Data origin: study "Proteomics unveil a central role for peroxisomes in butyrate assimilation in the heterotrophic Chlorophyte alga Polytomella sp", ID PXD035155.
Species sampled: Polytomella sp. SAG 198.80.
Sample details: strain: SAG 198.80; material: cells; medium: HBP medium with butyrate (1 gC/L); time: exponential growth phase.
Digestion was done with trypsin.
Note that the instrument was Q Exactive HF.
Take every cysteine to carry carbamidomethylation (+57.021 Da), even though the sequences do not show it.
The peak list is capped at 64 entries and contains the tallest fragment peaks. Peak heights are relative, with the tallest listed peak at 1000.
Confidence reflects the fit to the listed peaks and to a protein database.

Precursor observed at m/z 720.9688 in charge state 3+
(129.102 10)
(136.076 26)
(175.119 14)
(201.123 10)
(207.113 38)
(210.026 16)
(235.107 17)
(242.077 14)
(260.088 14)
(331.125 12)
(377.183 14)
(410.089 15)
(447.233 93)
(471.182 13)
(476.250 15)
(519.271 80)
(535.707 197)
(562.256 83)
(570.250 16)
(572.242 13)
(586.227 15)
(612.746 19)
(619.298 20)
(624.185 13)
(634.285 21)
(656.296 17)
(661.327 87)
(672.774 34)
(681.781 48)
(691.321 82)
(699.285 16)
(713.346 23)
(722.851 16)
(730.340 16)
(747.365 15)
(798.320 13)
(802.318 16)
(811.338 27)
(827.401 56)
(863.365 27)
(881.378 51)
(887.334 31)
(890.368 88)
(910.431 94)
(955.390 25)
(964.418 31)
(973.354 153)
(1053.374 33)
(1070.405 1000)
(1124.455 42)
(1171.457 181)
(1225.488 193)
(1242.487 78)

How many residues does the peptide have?
It has 21 residues.

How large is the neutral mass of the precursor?
That works out to 2159.885 Da: (m/z − 1.00728) × 3.

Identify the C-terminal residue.
Arginine, i.e. R.

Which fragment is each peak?
Y immonium = 136.08 | y1 = 175.12 | a2 = 207.11 | b2 = 235.11 | int. TGDG = 331.13 | y5 = 519.27 | y13-H2O++ = 672.77 | y13++ = 681.78 | y7 = 691.32 | y16++ = 811.34 | y9 = 863.37 | y18-H2O++ = 881.38 | y18++ = 890.37 | y19-NH3++ = 955.39 | y10 = 964.42 | y11 = 1124.46 | y12 = 1225.49

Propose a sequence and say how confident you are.
AYFSATSAHTCTGDGN(+0.98)AMAAR, probability 98%